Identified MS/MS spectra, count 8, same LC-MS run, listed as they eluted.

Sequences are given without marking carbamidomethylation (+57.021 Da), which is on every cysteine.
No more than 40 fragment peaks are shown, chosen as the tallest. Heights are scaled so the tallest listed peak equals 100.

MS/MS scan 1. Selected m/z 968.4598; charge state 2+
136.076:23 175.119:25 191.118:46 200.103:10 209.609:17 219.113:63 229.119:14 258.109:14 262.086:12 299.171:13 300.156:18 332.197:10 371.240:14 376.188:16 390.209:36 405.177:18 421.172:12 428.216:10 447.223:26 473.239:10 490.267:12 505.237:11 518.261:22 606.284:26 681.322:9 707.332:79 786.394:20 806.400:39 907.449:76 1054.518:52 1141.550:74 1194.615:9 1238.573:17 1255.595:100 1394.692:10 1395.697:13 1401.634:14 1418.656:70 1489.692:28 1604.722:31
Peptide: AFLDAYNSFTVTTN(deam)SQR
Estimated confidence: high
Alternatives: none
Elemental formula: C85H126N22O30 | Theoretical neutral mass: 1934.9010 Da | Protein's organism: Cupriavidus necator
Peak identities:
y(1)	175.119
y(3)	390.209
y(4)	505.237
y(5)	606.284
y(6)	707.332
y(7)	806.400
y(8)	907.449
y(9)	1054.518
y(10)	1141.550
y(11)	1255.595
y(12)	1418.656
y(13)	1489.692
y(14)	1604.722
b(2)	219.113
b(3)	332.197
b(4)	447.223
b(5)	518.261
b(6)	681.322
y(11)-NH3	1238.573
y(12)-NH3	1401.634
a(2)	191.118
a(5)	490.267
int LD	229.119
int LDA	300.156
int FLD	376.188
imm(Y)	136.076

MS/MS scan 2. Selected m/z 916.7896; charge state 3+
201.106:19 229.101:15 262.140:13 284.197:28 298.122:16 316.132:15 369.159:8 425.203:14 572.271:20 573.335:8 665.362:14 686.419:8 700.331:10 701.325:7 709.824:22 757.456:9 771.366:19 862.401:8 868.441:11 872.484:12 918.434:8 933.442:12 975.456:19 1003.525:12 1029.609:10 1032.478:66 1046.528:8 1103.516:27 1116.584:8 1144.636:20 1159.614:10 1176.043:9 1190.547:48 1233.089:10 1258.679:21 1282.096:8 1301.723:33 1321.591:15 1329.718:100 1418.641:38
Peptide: AVLLSFRLEDNAPMSAGGFAQFYDK as its M+1 isotope
Estimated confidence: high
Alternatives: none
Elemental formula: C125H187N31O37S | Theoretical neutral mass: 2746.3425 Da | Protein's organism: Cupriavidus necator
Peak identities:
y(2)	262.140
y(3)	425.203
y(4)	572.271
y(5)	700.331
y(6)	771.366
y(7)	918.434
y(8)	975.456
y(9)	1032.478
y(10)	1103.516
y(11)	1190.547
y(12)	1321.591
y(13)	1418.641
y(13)++	709.824
y(21)++	1176.043
b(3)	284.197
b(9)	1029.609
b(10)	1144.636
b(11)	1258.679
b(12)	1329.718
b(12)++	665.362
a(12)	1301.723
int PM-CO	201.106
int PM	229.101
int PMS-H2O	298.122
int PMS	316.132

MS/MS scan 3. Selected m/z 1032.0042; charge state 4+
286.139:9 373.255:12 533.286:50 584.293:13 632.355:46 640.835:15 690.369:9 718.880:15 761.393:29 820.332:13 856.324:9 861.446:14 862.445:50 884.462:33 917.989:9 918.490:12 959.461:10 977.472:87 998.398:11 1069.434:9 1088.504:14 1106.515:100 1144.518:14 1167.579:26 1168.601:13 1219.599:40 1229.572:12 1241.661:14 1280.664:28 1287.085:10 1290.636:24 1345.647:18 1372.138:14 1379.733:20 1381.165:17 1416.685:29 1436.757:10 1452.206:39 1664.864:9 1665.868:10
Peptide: SQITGFHLPGEIVGLDGLGEMQHASDAAALEDTEVCVVR as its M+3 isotope
Estimated confidence: high
Alternatives: none
Elemental formula: C176H281N49O61S2 | Theoretical neutral mass: 4120.9834 Da | Protein's organism: Cupriavidus necator
Peak identities:
y(3)	373.255
y(4)	533.286
y(5)	632.355
y(6)	761.393
y(7)	862.445
y(8)	977.472
y(9)	1106.515
y(10)	1219.599
y(11)	1290.636
y(21)++	1144.518
y(23)++	1229.572
y(24)++	1287.085
y(26)++	1372.138
b(8)	884.462
b(11)	1167.579
b(11)++	584.293
b(12)	1280.664
b(12)++	640.835
b(13)	1379.733
b(13)++	690.369
b(14)	1436.757
b(14)++	718.880
b(16)	1664.864
b(17)++	861.446
b(18)++	917.989
b(26)++	1345.647
b(27)++	1381.165
b(28)++	1416.685
b(29)++	1452.206
y(8)-H2O	959.461
y(9)-H2O	1088.504
int GLD	286.139
b(18)++ isotope	918.490
b(16) isotope	1665.868

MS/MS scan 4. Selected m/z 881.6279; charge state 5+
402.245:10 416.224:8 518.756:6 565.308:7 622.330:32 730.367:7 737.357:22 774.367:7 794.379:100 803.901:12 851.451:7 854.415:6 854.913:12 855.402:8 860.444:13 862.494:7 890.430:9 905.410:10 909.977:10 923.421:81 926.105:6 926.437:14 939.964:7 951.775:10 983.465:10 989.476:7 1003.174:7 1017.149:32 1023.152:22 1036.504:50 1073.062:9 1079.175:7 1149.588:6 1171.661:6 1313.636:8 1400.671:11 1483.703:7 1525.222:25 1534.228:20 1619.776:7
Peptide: TATPNPTPHRGETVFIVDDDEAMRDSLTWLLEGN(deam)GYQVR as its M+2 isotope
Estimated confidence: fairly high
Alternatives: none
Elemental formula: C191H293N53O65S | Theoretical neutral mass: 4401.0972 Da | Protein's organism: Cupriavidus necator
Peak identities:
y(3)	402.245
y(4)	565.308
y(5)	622.330
y(6)	737.357
y(7)	794.379
y(8)	923.421
y(9)	1036.504
y(9)++	518.756
y(10)	1149.588
b(14)++	730.367
b(15)++	803.901
b(16)++	860.444
b(17)++	909.977
b(26)+++	951.775
b(27)++	1483.703
b(27)+++	989.476
b(28)++	1534.228
b(28)+++	1023.152
y(8)-H2O	905.410
b(28)-H2O++	1525.222

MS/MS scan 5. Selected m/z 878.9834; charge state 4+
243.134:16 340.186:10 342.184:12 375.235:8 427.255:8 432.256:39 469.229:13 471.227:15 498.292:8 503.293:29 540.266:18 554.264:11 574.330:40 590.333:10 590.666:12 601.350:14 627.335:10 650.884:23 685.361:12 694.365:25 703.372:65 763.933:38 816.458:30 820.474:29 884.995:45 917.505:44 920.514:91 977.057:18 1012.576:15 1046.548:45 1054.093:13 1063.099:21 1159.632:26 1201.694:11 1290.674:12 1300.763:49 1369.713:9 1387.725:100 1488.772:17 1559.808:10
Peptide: ALIEAEKPHLVVPEIEAIATPMLETLEAAGTVR as its M+1 isotope
Estimated confidence: high
Alternatives: none
Elemental formula: C157H263N39O49S | Theoretical neutral mass: 3510.9008 Da | Protein's organism: Cupriavidus necator
Peak identities:
y(3)	375.235
y(4)	432.256
y(5)	503.293
y(6)	574.330
y(7)	703.372
y(8)	816.458
y(9)	917.505
y(10)	1046.548
y(11)	1159.632
y(12)	1290.674
y(13)	1387.725
y(13)++	694.365
y(14)	1488.772
y(15)	1559.808
b(4)	427.255
b(5)	498.292
b(6)	627.335
b(11)	1201.694
b(11)++	601.350
b(12)	1300.763
b(12)++	650.884
b(14)++	763.933
b(15)++	820.474
b(16)++	884.995
b(16)+++	590.333
b(17)++	920.514
b(18)++	977.057
b(19)++	1012.576
b(20)++	1063.099
y(7)-H2O	685.361
y(13)-H2O	1369.713
b(20)-H2O++	1054.093
int IE	243.134
int PEI	340.186
int PML	342.184
int PEIE	469.229
int PMLE	471.227
int PEIEA	540.266
b(16)+++ isotope	590.666

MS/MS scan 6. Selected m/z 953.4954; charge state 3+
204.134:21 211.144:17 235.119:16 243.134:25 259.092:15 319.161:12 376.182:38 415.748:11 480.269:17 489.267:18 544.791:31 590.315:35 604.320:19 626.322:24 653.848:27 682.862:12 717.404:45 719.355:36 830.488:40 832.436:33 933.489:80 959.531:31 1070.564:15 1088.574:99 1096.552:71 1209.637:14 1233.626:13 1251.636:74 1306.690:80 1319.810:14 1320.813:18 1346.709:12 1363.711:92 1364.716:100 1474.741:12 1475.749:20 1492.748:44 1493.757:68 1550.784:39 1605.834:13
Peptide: HPGQALLLEEYLEGPLYTLETLGDGK as its M+2 isotope
Estimated confidence: high
Alternatives: none
Elemental formula: C130H202N30O42 | Theoretical neutral mass: 2855.4593 Da | Protein's organism: Cupriavidus necator
Peak identities:
y(2)	204.134
y(3)	319.161
y(4)	376.182
y(5)	489.267
y(6)	590.315
y(7)	719.355
y(8)	832.436
y(9)	933.489
y(10)	1096.552
y(11)	1209.637
y(12)	1306.690
y(12)++	653.848
y(13)	1363.711
y(14)	1492.748
y(15)	1605.834
b(2)	235.119
b(6)	604.320
b(7)	717.404
b(8)	830.488
b(8)++	415.748
b(9)	959.531
b(9)++	480.269
b(10)	1088.574
b(10)++	544.791
b(11)	1251.636
b(11)++	626.322
b(12)	1364.716
b(12)++	682.862
b(13)	1493.757
b(14)	1550.784
y(14)-H2O	1474.741
b(10)-H2O	1070.564
b(11)-H2O	1233.626
b(12)-H2O	1346.709
b(13)-H2O	1475.749
int PL	211.144
int LE	243.134
int EE	259.092

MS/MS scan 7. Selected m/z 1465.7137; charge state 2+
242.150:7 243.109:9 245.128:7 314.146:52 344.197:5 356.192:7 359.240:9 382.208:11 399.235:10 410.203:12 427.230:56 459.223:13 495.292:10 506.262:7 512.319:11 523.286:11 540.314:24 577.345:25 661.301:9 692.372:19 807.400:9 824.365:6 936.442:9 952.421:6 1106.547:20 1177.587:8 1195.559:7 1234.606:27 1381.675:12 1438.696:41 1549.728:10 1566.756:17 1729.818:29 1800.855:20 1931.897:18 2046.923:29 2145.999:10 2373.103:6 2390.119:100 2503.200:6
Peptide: ANQLLPFVDMAYQGFGAGLEDDAFAIR as its M+1 isotope
Estimated confidence: high
Alternatives: none
Elemental formula: C133H197N33O40S | Theoretical neutral mass: 2928.4116 Da | Protein's organism: Cupriavidus necator
Peak identities:
y(3)	359.240
y(5)	577.345
y(6)	692.372
y(7)	807.400
y(8)	936.442
y(10)	1106.547
y(11)	1177.587
y(12)	1234.606
y(13)	1381.675
y(14)	1438.696
y(15)	1566.756
y(16)	1729.818
y(17)	1800.855
y(18)	1931.897
y(19)	2046.923
y(20)	2145.999
y(22)	2390.119
y(22)++	1195.559
y(23)	2503.200
b(3)	314.146
b(4)	427.230
b(5)	540.314
y(15)-NH3	1549.728
y(22)-NH3	2373.103
b(4)-NH3	410.203
b(5)-NH3	523.286
a(4)	399.235
a(5)	512.319
int QL	242.150
int NQ	243.109
int PF	245.128
int PFV	344.197
int NQL	356.192
int PFVD	459.223
int PFVDMA	661.301

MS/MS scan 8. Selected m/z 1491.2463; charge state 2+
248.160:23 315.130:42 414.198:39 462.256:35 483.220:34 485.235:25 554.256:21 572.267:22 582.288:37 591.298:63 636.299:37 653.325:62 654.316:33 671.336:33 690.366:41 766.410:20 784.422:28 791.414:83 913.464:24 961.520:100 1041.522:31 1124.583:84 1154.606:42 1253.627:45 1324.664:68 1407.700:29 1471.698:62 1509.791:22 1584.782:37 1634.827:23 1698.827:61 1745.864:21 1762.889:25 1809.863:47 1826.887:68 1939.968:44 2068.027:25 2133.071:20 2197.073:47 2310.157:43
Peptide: ANEVASVIEQIQNLM(ox)AEYGLTVEDVTK as its M+1 isotope
Estimated confidence: high
Alternatives: none
Elemental formula: C128H210N32O47S | Theoretical neutral mass: 2979.4747 Da | Protein's organism: Cupriavidus necator
Peak identities:
y(2)	248.160
y(4)	462.256
y(5)	591.298
y(6)	690.366
y(7)	791.414
y(9)	961.520
y(10)	1124.583
y(11)	1253.627
y(12)	1324.664
y(13)	1471.698
y(14)	1584.782
y(15)	1698.827
y(16)	1826.887
y(17)	1939.968
y(18)	2068.027
y(19)	2197.073
y(20)	2310.157
b(3)	315.130
b(4)	414.198
b(5)	485.235
b(6)	572.267
b(7)	671.336
b(8)	784.422
b(9)	913.464
b(10)	1041.522
b(11)	1154.606
b(14)	1509.791
y(13)-CH4SO	1407.700
y(15)-CH4SO	1634.827
y(16)-CH4SO	1762.889
y(16)-NH3	1809.863
y(19)-CH4SO	2133.071
b(6)-H2O	554.256
b(7)-H2O	653.325
b(7)-NH3	654.316
b(8)-H2O	766.410

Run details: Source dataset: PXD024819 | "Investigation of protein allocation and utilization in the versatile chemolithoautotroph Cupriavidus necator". Sample source (organism): Cupriavidus necator H16. Conditions of this sample: strain: H16 (DSM 428); genome: GCA_000009285.2; material: whole cells; setting: chemostat steady state; medium: minimal medium, ammonium limitation (fructose carbon source); dilution rate: 0.20 per hour. Proteins were proteolysed with trypsin. The peptide ions were fragmented by HCD; the mass spectrometer was Q Exactive HF.